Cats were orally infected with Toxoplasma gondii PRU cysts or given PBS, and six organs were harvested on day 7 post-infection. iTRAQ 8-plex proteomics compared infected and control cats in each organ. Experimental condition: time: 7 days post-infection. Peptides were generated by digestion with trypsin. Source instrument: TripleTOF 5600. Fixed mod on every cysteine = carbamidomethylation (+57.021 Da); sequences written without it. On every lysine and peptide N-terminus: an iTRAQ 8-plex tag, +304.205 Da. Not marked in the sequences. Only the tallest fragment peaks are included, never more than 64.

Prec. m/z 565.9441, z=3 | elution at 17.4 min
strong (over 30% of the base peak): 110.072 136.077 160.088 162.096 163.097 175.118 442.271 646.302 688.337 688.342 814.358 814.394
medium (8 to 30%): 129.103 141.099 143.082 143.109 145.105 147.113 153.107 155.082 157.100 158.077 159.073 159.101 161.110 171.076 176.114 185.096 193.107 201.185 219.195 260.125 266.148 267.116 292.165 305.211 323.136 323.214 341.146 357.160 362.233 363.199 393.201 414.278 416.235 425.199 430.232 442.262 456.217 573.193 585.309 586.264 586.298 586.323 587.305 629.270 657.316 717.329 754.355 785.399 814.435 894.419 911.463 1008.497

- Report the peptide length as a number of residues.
  A total of 12 residues.

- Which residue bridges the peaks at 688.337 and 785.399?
  The interval measures 97.062 and matches proline (P), residue mass 97.053.

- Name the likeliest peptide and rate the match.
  {"HMDPPPAPMQDR": "confident, 99%"}

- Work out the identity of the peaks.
  175.118 [y1], 646.302 [y5], 717.329 [y6], 814.394 [y7], 456.217 [y8²⁺], 1008.497 [y9], 442.271 [b1], 688.337 [b3], 785.399 [b4], 393.201 [b4²⁺], 629.270 [y5-NH3], 894.419 [y8-NH3], 414.278 [a1], 266.148 [internal PPA], 292.165 [internal PPP], 357.160 [internal PMQ], 110.072 [immonium H], 305.211 [intact tag]

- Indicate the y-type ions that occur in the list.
  y1, y5, y6, y7, y8 and y9.

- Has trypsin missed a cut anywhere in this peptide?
  It has none.

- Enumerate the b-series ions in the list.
  b1, b3 and b4.